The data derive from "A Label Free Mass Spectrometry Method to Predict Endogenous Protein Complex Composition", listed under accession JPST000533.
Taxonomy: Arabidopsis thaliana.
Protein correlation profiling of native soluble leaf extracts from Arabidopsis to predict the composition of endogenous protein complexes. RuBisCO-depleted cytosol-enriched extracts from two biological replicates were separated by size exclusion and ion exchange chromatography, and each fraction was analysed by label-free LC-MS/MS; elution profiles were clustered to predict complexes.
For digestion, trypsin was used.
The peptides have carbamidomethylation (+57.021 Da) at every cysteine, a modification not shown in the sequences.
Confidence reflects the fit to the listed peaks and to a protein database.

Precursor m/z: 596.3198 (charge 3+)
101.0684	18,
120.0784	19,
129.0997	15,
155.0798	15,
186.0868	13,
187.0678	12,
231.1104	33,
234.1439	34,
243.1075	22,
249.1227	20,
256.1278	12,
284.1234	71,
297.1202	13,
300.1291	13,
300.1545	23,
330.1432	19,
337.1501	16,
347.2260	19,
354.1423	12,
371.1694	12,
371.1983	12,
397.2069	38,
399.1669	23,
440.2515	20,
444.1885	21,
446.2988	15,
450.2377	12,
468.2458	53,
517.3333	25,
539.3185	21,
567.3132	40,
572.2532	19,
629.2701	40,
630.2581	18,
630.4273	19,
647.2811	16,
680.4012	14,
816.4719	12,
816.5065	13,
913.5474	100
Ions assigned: 234.1439 is y2 +SK, 347.2260 is y3 +I, 446.2988 is y4 +V, 517.3333 is y5 +A, 630.4273 is y6 +L, 816.4719 is y8 +GE, 913.5474 is y9 +P, 647.2811 is b6, 330.1432 is b3-H2O, 444.1885 is b4-H2O, 572.2532 is b5-H2O, 629.2701 is b6-H2O, 630.2581 is b6-NH3, 249.1227 is a2, 155.0798 is int(PG), 186.0868 is int(AN), 243.1075 is int(NQ), 284.1234 is int(PGE), 300.1291 is int(NQG), 300.1545 is int(GEL), 371.1694 is int(ANQG), 397.2069 is int(PGEL), 468.2458 is int(PGELA), 567.3132 is int(PGELAV), 120.0784 is Imm-F
Peptide call: EFANQGVQPGELAVISK, high
Elemental formula: C79H127N21O26
Monoisotopic mass: 1785.9261 Da
Error: +6.4 ppm
Explained intensity: 74%
Measured neutral mass: 1785.938 Da
Stretches of unproven order: E1-G6, V7-Q8, G10-E11, S16-K17